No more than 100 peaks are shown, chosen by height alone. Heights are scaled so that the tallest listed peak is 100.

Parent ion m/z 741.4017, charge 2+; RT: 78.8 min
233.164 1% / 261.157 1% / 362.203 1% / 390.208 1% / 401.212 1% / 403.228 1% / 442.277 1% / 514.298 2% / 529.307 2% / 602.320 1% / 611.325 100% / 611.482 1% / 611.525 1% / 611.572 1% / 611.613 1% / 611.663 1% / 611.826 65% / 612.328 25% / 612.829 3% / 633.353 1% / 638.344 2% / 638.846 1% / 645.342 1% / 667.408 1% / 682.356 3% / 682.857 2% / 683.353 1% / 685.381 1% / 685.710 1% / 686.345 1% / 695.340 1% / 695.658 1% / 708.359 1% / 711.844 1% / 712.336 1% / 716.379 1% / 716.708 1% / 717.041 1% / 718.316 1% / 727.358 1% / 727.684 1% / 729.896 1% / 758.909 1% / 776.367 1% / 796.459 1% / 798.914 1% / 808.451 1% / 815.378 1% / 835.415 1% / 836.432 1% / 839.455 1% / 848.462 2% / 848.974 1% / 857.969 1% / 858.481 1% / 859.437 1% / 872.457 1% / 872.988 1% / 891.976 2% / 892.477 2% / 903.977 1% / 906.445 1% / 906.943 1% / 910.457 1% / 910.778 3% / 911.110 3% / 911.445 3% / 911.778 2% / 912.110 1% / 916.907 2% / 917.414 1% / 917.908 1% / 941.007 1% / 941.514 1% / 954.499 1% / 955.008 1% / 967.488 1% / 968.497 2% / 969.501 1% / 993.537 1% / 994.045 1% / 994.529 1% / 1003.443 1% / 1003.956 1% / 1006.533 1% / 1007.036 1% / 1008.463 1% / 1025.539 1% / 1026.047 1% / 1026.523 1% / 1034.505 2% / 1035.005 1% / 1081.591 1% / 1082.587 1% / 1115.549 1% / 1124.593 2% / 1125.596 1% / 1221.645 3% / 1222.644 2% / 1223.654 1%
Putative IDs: {"FLPPVLEGDLPER": 0.90}
Mods: none
Formula: C69H108N16O20
Cleavages seen: 5 of 12
Measured neutral mass: 1480.789 Da
Order not shown by the fragments: F1-L2, P4-E7, G8-D9, P11-R13
Peaks accounted for:
233.164  a2
261.157  b2
401.212  y3
514.298  y4
602.320  y11-H2O++
611.325  y11++
686.345  y6
796.459  b7
910.457  y8-H2O
911.445  y8-NH3
1081.591  b10
1082.587  b10 isotope
1124.593  y10
1125.596  y10 isotope
1221.645  y11
1222.644  y11 isotope
1223.654  y11 2nd isotope

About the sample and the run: The enzyme used for digestion was trypsin. The instrument in this experiment was LTQ Orbitrap Velos; ions were fragmented by CID.